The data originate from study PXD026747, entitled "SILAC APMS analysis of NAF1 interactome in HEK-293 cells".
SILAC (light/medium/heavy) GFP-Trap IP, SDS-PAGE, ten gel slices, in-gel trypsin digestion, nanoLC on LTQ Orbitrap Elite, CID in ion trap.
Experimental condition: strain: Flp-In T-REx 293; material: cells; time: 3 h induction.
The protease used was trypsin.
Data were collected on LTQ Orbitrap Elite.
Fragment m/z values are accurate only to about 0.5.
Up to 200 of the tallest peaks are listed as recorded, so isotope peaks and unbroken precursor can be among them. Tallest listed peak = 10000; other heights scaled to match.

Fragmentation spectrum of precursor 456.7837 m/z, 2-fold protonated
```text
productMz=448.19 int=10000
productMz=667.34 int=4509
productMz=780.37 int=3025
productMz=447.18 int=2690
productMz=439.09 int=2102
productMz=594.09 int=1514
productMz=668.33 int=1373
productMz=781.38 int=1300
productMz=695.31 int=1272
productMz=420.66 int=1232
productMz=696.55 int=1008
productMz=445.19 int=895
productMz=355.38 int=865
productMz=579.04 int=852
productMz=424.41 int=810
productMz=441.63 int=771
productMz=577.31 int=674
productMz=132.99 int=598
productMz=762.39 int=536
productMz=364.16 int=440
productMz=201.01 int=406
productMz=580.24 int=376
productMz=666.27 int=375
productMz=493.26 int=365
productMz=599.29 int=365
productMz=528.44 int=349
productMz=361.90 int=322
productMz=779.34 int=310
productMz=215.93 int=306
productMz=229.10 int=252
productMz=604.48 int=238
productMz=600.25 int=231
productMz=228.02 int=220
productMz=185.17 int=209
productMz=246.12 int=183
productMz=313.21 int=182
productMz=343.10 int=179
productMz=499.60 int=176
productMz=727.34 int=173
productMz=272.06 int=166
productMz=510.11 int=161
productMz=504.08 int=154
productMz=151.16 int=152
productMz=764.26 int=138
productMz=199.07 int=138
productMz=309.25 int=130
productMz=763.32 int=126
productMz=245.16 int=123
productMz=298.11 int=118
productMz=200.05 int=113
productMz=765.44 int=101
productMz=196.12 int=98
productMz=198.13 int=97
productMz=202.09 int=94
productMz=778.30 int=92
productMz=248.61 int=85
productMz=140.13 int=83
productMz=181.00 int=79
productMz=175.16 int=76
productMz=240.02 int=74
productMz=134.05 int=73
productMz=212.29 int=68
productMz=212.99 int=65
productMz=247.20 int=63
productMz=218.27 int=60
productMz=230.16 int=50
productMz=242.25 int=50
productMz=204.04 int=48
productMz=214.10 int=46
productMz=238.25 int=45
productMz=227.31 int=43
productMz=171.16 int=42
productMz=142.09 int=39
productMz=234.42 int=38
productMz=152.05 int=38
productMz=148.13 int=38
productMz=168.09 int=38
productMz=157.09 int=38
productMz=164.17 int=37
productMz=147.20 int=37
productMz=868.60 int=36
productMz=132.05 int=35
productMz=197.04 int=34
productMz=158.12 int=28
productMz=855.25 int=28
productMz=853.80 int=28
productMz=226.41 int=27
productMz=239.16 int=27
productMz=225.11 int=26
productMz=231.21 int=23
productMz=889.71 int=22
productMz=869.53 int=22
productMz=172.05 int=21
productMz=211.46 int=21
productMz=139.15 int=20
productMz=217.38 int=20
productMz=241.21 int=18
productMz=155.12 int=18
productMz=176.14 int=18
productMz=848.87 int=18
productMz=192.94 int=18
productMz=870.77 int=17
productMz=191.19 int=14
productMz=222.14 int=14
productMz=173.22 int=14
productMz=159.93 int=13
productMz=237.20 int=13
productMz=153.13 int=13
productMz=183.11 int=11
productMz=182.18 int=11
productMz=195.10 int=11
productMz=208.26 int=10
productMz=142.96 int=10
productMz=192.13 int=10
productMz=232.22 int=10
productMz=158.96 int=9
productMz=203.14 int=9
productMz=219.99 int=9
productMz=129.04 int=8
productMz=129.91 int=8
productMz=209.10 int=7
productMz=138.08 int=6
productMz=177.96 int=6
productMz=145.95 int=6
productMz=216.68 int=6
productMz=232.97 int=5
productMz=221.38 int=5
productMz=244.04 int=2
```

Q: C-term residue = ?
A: Lysine, K.

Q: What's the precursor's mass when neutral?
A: 911.553 Da, where the mass equals 2 times (m/z − 1.00728).

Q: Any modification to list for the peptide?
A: Yes. Modification entry: a SILAC label on K1 and a SILAC label on K9.

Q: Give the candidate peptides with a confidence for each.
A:
1. K[Label:2H(4)]ISSPTGSK[Label:2H(4)] 0.99

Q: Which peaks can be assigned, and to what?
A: 228.02: b2-H2O | 229.10: b2-NH3 | 493.26: y5 | 667.34: y7 | 668.33: y7 13C | 780.37: y8 | 781.38: y8 13C